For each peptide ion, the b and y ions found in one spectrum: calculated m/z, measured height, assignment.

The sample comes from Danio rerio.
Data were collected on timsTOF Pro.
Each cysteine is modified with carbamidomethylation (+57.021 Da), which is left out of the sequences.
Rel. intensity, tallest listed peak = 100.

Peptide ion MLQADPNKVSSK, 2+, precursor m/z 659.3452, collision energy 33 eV
  234.145 | 48 y_2
  245.132 | 44 b_2
  321.177 | 100 y_3
  373.190 | 81 b_3
  420.245 | 20 y_4
  444.228 | 19 b_4
  548.340 | 25 y_5
  559.254 | 43 b_5
  662.383 | 40 y_6
  759.436 | 60 y_7
  874.463 | 17 y_8
  945.500 | 83 y_9
  997.514 | 23 b_9
  1073.559 | 38 y_10
  1084.546 | 9 b_10

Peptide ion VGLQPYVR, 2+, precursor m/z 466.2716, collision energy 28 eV
  270.181 | 5 b_3
  274.187 | 24 y_2
  398.240 | 26 b_4
  437.251 | 12 y_3
  534.303 | 100 y_4
  658.356 | 11 b_6
  662.362 | 29 y_5
  775.446 | 18 y_6
  832.468 | 33 y_7

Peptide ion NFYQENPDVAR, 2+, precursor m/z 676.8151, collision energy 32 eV
  262.119 | 43 b_2
  345.224 | 100 y_3
  425.182 | 43 b_3
  460.251 | 56 y_4
  553.241 | 8 b_4
  557.304 | 73 y_5
  671.347 | 50 y_6
  682.283 | 43 b_5
  796.326 | 18 b_6
  800.390 | 43 y_7
  928.448 | 32 y_8
  1091.512 | 36 y_9

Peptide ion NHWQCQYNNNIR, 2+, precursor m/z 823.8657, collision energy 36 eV
  252.109 | 85 b_2
  288.203 | 38 y_2
  402.246 | 100 y_3
  438.188 | 76 b_3
  516.289 | 39 y_4
  566.247 | 25 b_4
  630.332 | 37 y_5
  793.395 | 95 y_6
  854.336 | 19 b_6
  921.454 | 10 y_7
  1017.400 | 32 b_7
  1081.484 | 27 y_8
  1209.543 | 43 y_9
  1395.622 | 22 y_10

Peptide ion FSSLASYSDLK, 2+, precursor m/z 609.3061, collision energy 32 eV
  260.197 | 74 y_2
  322.140 | 48 b_3
  375.224 | 31 y_3
  435.224 | 25 b_4
  462.256 | 30 y_4
  593.293 | 11 b_6
  625.319 | 43 y_5
  712.351 | 66 y_6
  783.388 | 100 y_7
  896.472 | 11 y_8
  983.504 | 96 y_9
  1070.536 | 11 y_10

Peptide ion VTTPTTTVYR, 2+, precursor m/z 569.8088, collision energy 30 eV
  338.182 | 6 y_2
  437.251 | 11 y_3
  538.298 | 29 y_4
  601.319 | 13 b_6
  639.346 | 45 y_5
  740.394 | 74 y_6
  801.435 | 17 b_8
  837.446 | 100 y_7
  938.494 | 37 y_8

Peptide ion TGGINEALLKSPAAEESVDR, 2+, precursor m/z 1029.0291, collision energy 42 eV
  290.146 | 52 y_2
  329.182 | 90 b_4
  443.225 | 15 b_5
  476.246 | 37 y_4
  572.267 | 15 b_6
  643.305 | 45 b_7
  734.332 | 43 y_6
  756.389 | 75 b_8
  869.473 | 100 b_9
  973.458 | 78 y_9
  997.568 | 62 b_10
  1060.491 | 52 y_10
  1084.600 | 57 b_11

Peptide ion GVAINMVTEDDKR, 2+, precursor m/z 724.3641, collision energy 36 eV
  228.134 | 64 b_3
  303.214 | 26 y_2
  341.218 | 20 b_4
  418.241 | 69 y_3
  455.261 | 48 b_5
  533.268 | 30 y_4
  586.302 | 20 b_6
  662.310 | 66 y_5
  685.370 | 16 b_7
  763.358 | 100 y_6
  786.418 | 15 b_8
  862.427 | 51 y_7
  915.460 | 10 b_9
  993.467 | 29 y_8
  1107.510 | 42 y_9
  1220.594 | 11 y_10
  1291.631 | 20 y_11

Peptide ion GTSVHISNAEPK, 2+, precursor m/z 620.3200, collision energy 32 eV
  244.166 | 20 y_2
  373.208 | 19 y_3
  444.245 | 8 y_4
  482.236 | 78 b_5
  558.288 | 39 y_5
  595.320 | 49 b_6
  645.320 | 100 y_6
  682.352 | 35 b_7
  758.404 | 81 y_7
  796.395 | 10 b_8
  867.432 | 33 b_9
  895.463 | 60 y_8
  994.532 | 8 y_9
  996.474 | 66 b_10
  1081.564 | 9 y_10

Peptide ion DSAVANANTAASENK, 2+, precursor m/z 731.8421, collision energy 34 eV
  373.172 | 100 b_4
  444.209 | 79 b_5
  629.289 | 54 b_7
  720.352 | 15 y_7
  834.395 | 54 y_8
  844.380 | 15 b_9
  905.432 | 56 y_9
  915.417 | 35 b_10
  1019.475 | 91 y_10
  1073.486 | 15 b_12
  1090.512 | 15 y_11